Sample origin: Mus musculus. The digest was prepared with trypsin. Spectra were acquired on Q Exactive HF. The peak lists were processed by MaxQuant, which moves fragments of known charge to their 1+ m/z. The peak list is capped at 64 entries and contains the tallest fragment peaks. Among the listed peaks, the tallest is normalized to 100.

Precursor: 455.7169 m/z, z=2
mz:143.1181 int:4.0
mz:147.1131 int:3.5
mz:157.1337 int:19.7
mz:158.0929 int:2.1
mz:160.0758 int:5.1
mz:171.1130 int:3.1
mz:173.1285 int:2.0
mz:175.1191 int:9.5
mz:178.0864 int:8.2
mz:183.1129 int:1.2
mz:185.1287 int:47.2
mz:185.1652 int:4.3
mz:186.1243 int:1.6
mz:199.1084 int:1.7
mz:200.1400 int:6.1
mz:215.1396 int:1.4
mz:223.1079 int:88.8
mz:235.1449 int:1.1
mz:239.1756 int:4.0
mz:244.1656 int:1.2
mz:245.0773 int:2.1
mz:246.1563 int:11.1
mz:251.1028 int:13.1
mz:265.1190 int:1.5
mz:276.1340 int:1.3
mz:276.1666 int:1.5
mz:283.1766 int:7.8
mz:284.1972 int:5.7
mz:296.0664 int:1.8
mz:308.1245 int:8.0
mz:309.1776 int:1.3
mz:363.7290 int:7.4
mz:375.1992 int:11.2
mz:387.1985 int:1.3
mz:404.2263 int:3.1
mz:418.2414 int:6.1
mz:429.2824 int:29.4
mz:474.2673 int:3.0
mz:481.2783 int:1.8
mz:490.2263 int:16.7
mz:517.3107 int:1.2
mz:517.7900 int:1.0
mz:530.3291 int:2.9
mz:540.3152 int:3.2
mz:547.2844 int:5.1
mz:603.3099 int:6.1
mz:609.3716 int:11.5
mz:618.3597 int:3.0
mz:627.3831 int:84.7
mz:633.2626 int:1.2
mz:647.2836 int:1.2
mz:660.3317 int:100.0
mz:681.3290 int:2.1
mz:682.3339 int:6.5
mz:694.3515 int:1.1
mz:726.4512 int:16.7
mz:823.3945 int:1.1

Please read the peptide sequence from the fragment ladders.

For the precursor at m/z 455.7169 in charge state 2+, the neutral mass is 909.419 Da.

From a start of water plus a proton (19.018), the y ions read from the C-terminal end:
y1 175.1191: +156.1013 = R
y2 246.1563: +71.0372 = A
y3 375.1992: +129.0429 = E
y4 490.2263: +115.0271 = D
y5 603.3099: +113.0836 = L/I
y6 660.3317: +57.0218 = G
y7 823.3945: +163.0628 = Y
Difference between MH+ and the last y ion: 87.03 = S

b series read N-terminus first; origin at a proton (1.007):
b2 251.1028: +250.0955 = possibly C + F, or S + Y
b3 308.1245: +57.0217 = G

Calculated mass 909.419 Da; matched peptide SYGIDEAR. The masses do not tell L from I, so that choice is not read from the ladders.

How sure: 99%
Fragment annotation: {"143.1181": "internal GI-28", "158.0929": "y1-17", "171.1130": "internal GI", "175.1191": "y1", "223.1079": "a2", "245.0773": "internal DE", "246.1563": "y2", "251.1028": "b2", "308.1245": "b3", "375.1992": "y3", "490.2263": "y4", "603.3099": "y5", "660.3317": "y6", "823.3945": "y7"}